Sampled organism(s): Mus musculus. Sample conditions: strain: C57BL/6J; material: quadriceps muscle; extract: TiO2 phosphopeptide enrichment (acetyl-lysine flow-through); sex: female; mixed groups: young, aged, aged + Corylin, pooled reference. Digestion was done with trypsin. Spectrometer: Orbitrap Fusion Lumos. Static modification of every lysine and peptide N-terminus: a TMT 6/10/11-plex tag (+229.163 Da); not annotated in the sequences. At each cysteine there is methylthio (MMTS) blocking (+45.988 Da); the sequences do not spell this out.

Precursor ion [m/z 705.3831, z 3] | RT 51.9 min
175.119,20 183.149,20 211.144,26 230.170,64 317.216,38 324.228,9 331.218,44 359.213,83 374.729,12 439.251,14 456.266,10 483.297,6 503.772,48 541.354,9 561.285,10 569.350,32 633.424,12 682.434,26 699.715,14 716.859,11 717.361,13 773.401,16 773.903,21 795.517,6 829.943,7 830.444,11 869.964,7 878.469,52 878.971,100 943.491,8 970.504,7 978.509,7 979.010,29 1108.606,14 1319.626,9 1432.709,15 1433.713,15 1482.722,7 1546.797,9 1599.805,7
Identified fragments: nothing assigned
Rank 1: no peptide assigned
Neutral mass: 2113.127 Da